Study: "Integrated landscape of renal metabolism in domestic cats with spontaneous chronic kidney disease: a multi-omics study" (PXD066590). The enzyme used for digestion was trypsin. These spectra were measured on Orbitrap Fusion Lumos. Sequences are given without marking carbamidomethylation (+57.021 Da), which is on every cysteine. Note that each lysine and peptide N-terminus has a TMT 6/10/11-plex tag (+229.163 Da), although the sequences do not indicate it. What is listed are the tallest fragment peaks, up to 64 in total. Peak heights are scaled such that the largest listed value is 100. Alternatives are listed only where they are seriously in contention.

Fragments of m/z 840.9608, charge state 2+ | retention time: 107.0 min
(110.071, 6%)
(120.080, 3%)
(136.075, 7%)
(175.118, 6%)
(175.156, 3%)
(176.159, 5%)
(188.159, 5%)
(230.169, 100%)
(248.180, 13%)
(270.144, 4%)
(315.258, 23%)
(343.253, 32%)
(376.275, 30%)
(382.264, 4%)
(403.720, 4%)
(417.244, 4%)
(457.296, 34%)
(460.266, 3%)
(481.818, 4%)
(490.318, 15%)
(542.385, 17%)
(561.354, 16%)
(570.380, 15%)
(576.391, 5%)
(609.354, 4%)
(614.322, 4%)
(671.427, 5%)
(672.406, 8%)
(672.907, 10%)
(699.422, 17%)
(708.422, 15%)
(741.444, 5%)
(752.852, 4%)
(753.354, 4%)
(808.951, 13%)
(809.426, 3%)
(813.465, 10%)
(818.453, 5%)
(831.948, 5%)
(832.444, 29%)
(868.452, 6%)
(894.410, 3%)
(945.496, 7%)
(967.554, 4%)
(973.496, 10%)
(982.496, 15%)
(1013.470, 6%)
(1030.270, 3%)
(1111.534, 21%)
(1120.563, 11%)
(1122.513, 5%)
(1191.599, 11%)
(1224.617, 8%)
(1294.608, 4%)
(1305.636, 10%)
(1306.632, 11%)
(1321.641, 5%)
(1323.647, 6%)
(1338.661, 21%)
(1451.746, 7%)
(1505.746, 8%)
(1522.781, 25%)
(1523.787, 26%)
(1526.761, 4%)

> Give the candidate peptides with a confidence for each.
INIENCFANK
Chance of being right: 99%
Other possibilities: n/a

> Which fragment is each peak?
376.275 y1, 490.318 y2, 561.354 y3, 708.422 y4, 868.452 y5, 982.496 y6, 1111.534 y7, 1224.617 y8, 1338.661 y9, 343.253 b1, 457.296 b2, 570.380 b3, 699.422 b4, 813.465 b5, 973.496 b6, 1120.563 b7, 1191.599 b8, 1305.636 b9, 1321.641 y9-NH3, 315.258 a1, 542.385 a3, 671.427 a4, 945.496 a6, 831.948 precursor-H2O++, 832.444 precursor-NH3++, 120.080 immonium F, 230.169 cleaved tag, 1306.632 b9 iso1

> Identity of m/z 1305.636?
The peak at m/z 1305.636 is assigned to b9, which represents the first 9 residues (INIENCFAN), charge 1+.